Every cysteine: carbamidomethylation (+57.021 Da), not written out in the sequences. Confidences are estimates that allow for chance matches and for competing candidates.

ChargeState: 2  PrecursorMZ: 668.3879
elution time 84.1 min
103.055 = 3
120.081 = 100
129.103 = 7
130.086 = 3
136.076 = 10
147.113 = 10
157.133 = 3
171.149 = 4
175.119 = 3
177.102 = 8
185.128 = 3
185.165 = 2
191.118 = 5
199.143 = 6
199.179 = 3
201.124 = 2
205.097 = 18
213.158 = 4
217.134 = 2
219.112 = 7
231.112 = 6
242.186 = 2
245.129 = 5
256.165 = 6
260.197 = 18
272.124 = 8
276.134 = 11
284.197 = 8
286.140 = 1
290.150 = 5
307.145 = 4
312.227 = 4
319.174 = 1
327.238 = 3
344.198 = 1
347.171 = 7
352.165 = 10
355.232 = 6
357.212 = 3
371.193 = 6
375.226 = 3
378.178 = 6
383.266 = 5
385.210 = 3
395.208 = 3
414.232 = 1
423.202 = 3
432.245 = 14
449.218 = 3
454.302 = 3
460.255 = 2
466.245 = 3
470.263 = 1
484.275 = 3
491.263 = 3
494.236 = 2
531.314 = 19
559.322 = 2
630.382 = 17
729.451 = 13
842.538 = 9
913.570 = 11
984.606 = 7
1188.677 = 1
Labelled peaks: Imm-F 120.081, y1-H2O 129.103, y1-NH3 130.086, y1 147.113, internal AL-CO 157.133, internal VV-CO 171.149, a2 177.102, internal AL 185.128, internal LV-CO 185.165, internal FA-CO 191.118, internal VV 199.143, b2 205.097, internal LV 213.158, internal FA 219.112, y2-H2O 242.186, internal AAL 256.165, y2 260.197, internal VGD 272.124, internal GFA 276.134, internal ALV 284.197, internal GDL 286.140, internal FAA 290.150, internal LVV 312.227, internal GFAA 347.171, b3 352.165, internal AALV 355.232, y3-H2O 357.212, internal VVGD 371.193, y3 375.226, internal ALVV 383.266, internal VGDL 385.210, a4 395.208, y4-H2O 414.232, b4 423.202, y4 432.245, a5 466.245, b5 494.236, y5 531.314, y6 630.382, y7 729.451, y8 842.538, y9 913.570, y10 984.606
Top hit: FGFAALVVVGDLK [confident, 99%]
Modifications: none | Elemental formula: C65H102N14O16 | Mass error: +1.1 ppm | Intensity explained: 85%

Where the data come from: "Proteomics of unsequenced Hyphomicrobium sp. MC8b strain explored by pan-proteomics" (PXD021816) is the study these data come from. Derived from Hyphomicrobium sp. MC8b. Sample conditions: strain: MC8b; material: cells; medium: mineral minimal medium; time: exponential phase; genome: PRJEB40967. Protease for the digest: trypsin. The spectra were recorded on Q Exactive HF.